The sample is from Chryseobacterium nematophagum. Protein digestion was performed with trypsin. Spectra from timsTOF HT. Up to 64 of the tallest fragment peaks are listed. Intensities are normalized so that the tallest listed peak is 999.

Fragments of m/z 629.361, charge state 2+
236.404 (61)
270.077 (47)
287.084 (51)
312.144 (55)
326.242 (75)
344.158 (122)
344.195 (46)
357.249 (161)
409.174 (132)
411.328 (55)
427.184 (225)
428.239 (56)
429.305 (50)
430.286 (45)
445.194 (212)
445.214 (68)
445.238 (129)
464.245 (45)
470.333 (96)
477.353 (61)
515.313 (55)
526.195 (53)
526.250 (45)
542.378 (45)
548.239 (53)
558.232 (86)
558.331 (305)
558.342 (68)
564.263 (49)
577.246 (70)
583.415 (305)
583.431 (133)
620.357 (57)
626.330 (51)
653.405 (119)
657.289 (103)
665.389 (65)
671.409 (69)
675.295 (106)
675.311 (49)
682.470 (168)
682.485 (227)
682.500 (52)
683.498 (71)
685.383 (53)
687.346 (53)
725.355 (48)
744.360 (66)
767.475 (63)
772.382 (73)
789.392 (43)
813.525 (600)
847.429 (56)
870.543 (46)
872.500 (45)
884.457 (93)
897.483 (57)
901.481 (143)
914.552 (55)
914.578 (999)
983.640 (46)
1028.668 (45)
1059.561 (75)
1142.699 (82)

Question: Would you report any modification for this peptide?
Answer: None to report.

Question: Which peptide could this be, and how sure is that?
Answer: DDITMVLILPK, near certain

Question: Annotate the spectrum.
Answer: 326.242: int VLI | 357.249: y3 | 427.184: b4-H2O | 445.194: b4 | 470.333: y4 | 558.232: b5-H2O | 583.415: y5 | 620.357: precursor-H2O²⁺ | 657.289: b6-H2O | 675.295: b6 | 682.485: y6 | 813.525: y7 | 901.481: b8 | 914.578: y8 | 1142.699: y10

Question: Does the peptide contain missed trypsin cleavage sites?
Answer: Missed cleavages: none.

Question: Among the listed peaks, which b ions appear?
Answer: b4, b6 and b8.

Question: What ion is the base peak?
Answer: m/z 914.578 is assigned as y8, that is, the last 8 residues (TMVLILPK), charge 1+.

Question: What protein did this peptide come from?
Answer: Antithrombin-III (SERPINC1, P41361, Bos taurus), residues 310 to 320.